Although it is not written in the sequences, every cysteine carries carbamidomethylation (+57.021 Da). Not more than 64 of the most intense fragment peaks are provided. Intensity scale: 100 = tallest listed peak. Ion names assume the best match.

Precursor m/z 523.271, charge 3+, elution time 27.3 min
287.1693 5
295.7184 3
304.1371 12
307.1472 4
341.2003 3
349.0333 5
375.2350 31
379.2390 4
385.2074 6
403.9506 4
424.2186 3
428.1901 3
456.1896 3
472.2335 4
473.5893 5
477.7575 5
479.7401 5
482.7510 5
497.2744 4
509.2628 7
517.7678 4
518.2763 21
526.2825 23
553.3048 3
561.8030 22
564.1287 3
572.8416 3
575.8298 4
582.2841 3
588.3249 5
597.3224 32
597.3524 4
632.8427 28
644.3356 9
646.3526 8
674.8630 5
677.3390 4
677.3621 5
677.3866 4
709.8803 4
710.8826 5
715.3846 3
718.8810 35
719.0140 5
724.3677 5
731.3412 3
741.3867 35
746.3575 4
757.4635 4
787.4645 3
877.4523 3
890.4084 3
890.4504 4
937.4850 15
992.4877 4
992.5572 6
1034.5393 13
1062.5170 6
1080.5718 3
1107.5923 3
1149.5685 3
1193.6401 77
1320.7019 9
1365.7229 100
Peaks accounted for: {"375.2350": "y3", "644.3356": "y6", "741.3867": "y7", "477.7575": "y9^2+", "526.2825": "y10^2+", "561.8030": "y11^2+", "1193.6401": "y12", "597.3224": "y12^2+", "632.8427": "y13^2+", "1365.7229": "y14", "718.8810": "y15^2+", "304.1371": "b3", "724.3677": "y7-NH3", "937.4850": "y9-NH3", "1034.5393": "y10-NH3", "517.7678": "y10-NH3^2+", "588.3249": "y12-H2O^2+", "709.8803": "y15-H2O^2+", "428.1901": "b5-H2O"}
ID: MATAAAPGRPGPDSLR - 99%
PTMs: none | Chemical formula: C65H110N22O21S | Explained intensity: 68% | Measured neutral mass: 1566.791 Da

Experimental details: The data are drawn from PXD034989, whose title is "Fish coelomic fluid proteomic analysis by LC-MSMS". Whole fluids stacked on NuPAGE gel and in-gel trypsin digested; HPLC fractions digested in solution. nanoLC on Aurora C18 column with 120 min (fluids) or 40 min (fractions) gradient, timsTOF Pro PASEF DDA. The proteins underwent trypsin digestion. Instrument used: timsTOF Pro.